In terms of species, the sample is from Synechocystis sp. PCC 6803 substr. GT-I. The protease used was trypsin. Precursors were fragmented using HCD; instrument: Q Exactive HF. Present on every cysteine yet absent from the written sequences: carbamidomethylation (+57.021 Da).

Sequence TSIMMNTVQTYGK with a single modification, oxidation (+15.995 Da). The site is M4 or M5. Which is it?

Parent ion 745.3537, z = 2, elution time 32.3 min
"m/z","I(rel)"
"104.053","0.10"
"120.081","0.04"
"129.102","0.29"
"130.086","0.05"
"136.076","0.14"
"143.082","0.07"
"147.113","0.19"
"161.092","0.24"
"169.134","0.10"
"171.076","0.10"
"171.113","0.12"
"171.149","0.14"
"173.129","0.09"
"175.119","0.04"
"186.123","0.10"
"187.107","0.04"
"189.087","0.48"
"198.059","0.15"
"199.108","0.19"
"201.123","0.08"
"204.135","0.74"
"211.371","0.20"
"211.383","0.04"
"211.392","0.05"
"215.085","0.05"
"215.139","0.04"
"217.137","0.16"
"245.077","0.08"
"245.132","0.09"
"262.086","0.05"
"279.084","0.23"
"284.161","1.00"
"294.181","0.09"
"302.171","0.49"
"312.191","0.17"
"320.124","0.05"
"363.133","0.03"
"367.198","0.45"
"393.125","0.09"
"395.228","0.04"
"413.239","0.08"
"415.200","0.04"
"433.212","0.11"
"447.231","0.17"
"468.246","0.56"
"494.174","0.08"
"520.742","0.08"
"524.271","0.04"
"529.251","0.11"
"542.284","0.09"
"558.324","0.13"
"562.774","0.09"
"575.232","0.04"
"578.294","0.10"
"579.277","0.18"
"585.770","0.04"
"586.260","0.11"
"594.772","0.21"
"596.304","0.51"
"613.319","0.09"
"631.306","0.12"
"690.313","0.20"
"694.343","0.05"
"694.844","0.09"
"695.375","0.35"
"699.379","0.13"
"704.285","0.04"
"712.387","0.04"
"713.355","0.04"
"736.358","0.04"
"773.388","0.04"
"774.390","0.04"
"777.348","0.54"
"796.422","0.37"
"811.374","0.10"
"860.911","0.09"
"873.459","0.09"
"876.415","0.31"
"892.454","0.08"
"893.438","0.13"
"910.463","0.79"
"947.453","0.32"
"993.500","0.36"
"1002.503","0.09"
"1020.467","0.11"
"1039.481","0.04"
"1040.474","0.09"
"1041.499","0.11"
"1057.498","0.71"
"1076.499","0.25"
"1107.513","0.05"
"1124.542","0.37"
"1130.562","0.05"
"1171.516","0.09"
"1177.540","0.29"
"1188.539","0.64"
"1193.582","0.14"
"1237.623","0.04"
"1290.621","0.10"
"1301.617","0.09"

So it is M5: TSIMM(ox)NTVQTYGK. Placement on M5 fits b4 at 433.212, y9(2+) at 529.251 and y9 at 1057.498; placement on M4 does not.

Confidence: 99%
Marked peaks: 104.053 is M immonium | 129.102 is y1-H2O | 130.086 is y1-NH3 | 136.076 is Y immonium | 147.113 is y1 | 161.092 is a2 | 171.076 is b2-H2O | 173.129 is int SI-CO | 186.123 is y2-H2O | 187.107 is y2-NH3 | 189.087 is b2 | 201.123 is int SI | 204.135 is y2 | 217.137 is int IM-CO | 245.132 is int IM | 262.086 is int M(ox)N | 279.084 is int MM(ox) | 284.161 is b3-H2O | 302.171 is b3 | 363.133 is int M(ox)NT | 367.198 is y3 | 393.125 is int MM(ox)N | 415.200 is b4-H2O | 433.212 is b4 | 468.246 is y4 | 494.174 is int MM(ox)NT | 520.742 is y9-NH3(2+) | 529.251 is y9(2+) | 562.774 is y10-CH4SO(2+) | 578.294 is y5-H2O | 579.277 is y5-NH3 | 585.770 is y10-H2O(2+) | 586.260 is y10-NH3(2+) | 594.772 is y10(2+) | 596.304 is y5 | 695.375 is y6 | 713.355 is precursor-CH4SO(2+) | 796.422 is y7 | 892.454 is y8-H2O | 893.438 is y8-NH3 | 910.463 is y8 | 993.500 is y9-CH4SO | 1039.481 is y9-H2O | 1040.474 is y9-NH3 | 1057.498 is y9 | 1124.542 is y10-CH4SO | 1171.516 is y10-NH3 | 1188.539 is y10 | 1237.623 is y11-CH4SO | 1301.617 is y11